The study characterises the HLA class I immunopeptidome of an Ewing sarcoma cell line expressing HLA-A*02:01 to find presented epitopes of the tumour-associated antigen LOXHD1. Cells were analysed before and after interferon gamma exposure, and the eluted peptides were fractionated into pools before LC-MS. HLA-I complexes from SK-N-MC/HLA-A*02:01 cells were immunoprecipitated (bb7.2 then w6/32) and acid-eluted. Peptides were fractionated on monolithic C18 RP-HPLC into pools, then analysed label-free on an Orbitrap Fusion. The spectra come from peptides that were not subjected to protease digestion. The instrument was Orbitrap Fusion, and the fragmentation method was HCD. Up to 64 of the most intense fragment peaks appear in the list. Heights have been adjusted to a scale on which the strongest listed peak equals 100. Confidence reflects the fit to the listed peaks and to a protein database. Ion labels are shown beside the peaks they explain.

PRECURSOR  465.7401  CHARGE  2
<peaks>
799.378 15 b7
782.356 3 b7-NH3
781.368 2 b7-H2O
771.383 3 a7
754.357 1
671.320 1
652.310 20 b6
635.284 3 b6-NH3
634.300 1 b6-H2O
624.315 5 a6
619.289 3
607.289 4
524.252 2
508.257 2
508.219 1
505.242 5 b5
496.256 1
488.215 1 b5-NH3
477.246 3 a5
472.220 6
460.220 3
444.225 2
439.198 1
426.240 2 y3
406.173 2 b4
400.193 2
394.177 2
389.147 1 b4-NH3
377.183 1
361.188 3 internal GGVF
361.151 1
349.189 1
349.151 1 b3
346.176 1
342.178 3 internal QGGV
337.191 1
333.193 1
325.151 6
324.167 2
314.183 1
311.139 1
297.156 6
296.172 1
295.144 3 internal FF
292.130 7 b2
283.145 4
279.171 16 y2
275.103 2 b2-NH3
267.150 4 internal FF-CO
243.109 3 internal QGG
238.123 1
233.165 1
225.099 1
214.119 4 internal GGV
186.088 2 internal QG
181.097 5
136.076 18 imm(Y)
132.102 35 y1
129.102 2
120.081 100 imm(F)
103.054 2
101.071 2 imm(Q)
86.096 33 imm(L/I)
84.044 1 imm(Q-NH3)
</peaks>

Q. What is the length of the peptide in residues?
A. 8 amino acid residues.

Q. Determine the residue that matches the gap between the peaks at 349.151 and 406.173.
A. Gap of 57.022 observed, consistent with residue mass 57.021 for glycine (G).

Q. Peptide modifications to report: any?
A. No, none to report.

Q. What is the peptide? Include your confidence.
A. {"YQGGVFFL": 0.98}

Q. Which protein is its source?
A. Ubiquitin-conjugating enzyme E2 D1 (UBE2D1, P51668), residues 45 to 52; the same sequence is also encoded elsewhere (other genes: 3).